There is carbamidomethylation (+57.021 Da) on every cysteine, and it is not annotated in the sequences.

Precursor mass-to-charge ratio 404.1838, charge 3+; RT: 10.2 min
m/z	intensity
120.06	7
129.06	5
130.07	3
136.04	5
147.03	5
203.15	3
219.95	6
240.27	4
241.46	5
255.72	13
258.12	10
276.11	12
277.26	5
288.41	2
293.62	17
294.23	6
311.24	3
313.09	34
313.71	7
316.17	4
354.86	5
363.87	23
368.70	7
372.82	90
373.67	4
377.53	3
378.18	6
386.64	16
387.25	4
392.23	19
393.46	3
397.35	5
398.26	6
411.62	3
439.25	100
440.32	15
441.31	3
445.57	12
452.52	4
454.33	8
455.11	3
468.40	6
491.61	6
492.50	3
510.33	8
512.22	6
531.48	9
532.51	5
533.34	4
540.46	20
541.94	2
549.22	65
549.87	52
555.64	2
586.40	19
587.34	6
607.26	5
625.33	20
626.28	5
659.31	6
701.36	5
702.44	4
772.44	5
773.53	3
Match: LGHSDDFYEK [99%]
Modified residues: none
Elemental formula: C54H75N13O19
Calculated mass: 1209.5302 Da
Error: -0.5 ppm
Share of listed intensity explained: 51%
Backbone bonds with an ion: 5 of 9
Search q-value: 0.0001
Source protein: 60S ribosomal protein-like (Tb07.26A24.780, Q57X71)
Residues: 56-65
Measured neutral mass: 1209.530 Da
Residues whose order the peaks leave open: G2-D5, E9-K10
Fragment ions:
120.06	7	imm F
129.06	5	n/a
130.07	3	n/a
136.04	5	imm Y
147.03	5	n/a
203.15	3	n/a
219.95	6	n/a
240.27	4	n/a
241.46	5	n/a
255.72	13	b5++
258.12	10	y2-H2O+
276.11	12	y2+
277.26	5	n/a
288.41	2	n/a
293.62	17	y4++
294.23	6	n/a
311.24	3	n/a
313.09	34	b6++
313.71	7	n/a
316.17	4	n/a
354.86	5	n/a
363.87	23	n/a
368.70	7	n/a
372.82	90	n/a
373.67	4	n/a
377.53	3	n/a
378.18	6	n/a
386.64	16	b7++
387.25	4	n/a
392.23	19	n/a
393.46	3	n/a
397.35	5	n/a
398.26	6	n/a
411.62	3	n/a
439.25	100	y3+
440.32	15	y3+ 13C
441.31	3	n/a
445.57	12	n/a
452.52	4	n/a
454.33	8	n/a
455.11	3	n/a
468.40	6	n/a
491.61	6	n/a
492.50	3	n/a
510.33	8	b5+
512.22	6	n/a
531.48	9	n/a
532.51	5	n/a
533.34	4	n/a
540.46	20	y9-H2O++
541.94	2	n/a
549.22	65	y9++
549.87	52	n/a
555.64	2	n/a
586.40	19	y4+
587.34	6	y4+ 13C
607.26	5	b6-H2O+
625.33	20	b6+
626.28	5	b6+ 13C
659.31	6	n/a
701.36	5	y5+
702.44	4	n/a
772.44	5	b7+
773.53	3	b7+ 13C

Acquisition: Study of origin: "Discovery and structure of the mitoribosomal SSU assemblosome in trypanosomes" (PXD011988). The material is from Trypanosoma brucei brucei TREU927. The sample: strain: TREU927; material: affinity-purified mitoribosomal small subunit assembly intermediate. Enzyme used for proteolysis: trypsin. The experiment used LTQ Orbitrap Elite as its mass spectrometer. Fragments were measured at unit resolution, so match them within 0.5 m/z.